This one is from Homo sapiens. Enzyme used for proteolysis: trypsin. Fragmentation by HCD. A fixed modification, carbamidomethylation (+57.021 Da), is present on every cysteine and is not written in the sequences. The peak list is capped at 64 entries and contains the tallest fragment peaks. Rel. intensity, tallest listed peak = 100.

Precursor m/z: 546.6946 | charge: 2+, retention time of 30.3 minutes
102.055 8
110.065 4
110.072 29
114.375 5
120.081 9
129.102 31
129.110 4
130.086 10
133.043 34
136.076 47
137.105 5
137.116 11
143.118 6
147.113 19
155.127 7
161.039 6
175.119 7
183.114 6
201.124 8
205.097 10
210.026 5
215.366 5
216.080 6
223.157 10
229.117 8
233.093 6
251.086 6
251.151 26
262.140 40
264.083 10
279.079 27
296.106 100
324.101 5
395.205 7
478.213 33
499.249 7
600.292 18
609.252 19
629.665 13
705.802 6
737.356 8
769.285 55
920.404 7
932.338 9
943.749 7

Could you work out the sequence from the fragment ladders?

Precursor: m/z 546.6946; charge: 2+; neutral mass: 1091.375 Da.

Stepping through the y ions from the C-terminus, beginning from water plus a proton (19.018):
y1 147.113: +128.095 = K
y2 262.140: +115.027 = D
y4 478.213: +216.073 = possibly D + T, or E + S (order not shown)
y5 609.252: +131.039 = M
y6 769.285: +160.033 = C(+57.02)
y7 932.338: +163.053 = Y
From the final y ion to the whole peptide (MH+): 160.04 = C(+57.02)

These singly charged ions give only part of the sequence: CYCM<gap 216.073>DK.

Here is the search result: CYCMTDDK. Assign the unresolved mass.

TD accounts for the 216.073 gap (calc. 216.075).
Calculated mass 1091.372 Da; observed 1091.375 Da.

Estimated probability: 0.99
Fragment annotation:
147.113: y1+
262.140: y2+
478.213: y4+
609.252: y5+
769.285: y6+
932.338: y7+
324.101: b2+
129.102: y1-H2O+
130.086: y1-NH3+
133.043: a1+
296.106: a2+
136.076: imm Y